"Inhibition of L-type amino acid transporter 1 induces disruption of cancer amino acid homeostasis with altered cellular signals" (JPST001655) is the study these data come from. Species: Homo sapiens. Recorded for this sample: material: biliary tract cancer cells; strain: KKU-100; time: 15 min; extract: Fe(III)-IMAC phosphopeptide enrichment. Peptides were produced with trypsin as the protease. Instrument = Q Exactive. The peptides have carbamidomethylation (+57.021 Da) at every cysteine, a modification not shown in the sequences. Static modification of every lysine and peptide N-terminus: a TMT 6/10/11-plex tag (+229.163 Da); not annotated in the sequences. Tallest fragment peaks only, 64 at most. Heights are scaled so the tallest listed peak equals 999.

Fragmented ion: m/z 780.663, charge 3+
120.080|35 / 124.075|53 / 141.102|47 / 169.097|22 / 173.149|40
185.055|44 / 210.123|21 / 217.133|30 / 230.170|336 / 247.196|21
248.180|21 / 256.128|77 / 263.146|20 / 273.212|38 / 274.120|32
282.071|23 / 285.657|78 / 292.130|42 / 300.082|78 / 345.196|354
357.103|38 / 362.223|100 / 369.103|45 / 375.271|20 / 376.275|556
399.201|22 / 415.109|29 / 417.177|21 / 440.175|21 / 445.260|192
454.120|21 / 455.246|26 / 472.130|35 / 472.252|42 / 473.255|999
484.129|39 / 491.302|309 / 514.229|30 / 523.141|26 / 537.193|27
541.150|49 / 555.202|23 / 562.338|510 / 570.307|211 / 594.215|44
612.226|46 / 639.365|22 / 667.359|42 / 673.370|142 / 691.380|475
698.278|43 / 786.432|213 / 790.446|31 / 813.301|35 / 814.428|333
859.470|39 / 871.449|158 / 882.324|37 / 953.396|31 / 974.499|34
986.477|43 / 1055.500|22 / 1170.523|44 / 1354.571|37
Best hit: DQPPFGDS(ph)DDS(ph)VEADK (confidence 0.99)
Calculated monoisotopic mass: 2338.9649 Da
Protein: Mediator of DNA damage checkpoint protein 1 (MDC1, Q14676)
Organism: Homo sapiens
Neutral mass: 2338.967 Da
Ions assigned:
ion	m/z
imm F	120.080
tag ion	230.170
b1	345.196
y1	376.275
int(PPFG)	399.201
int(PFGD)	417.177
a2	445.260
b2-H2O	455.246
b2	473.255
y2	491.302
int(PPFGD)	514.229
y3	562.338
b3	570.307
a4	639.365
b4	667.359
y4-H2O	673.370
y4	691.380
a5	786.432
y5	790.446
b5	814.428
y6-H3PO4	859.470
b6	871.449
y7-H3PO4	974.499
b7	986.477
b8-H3PO4	1055.500
b9-H3PO4	1170.523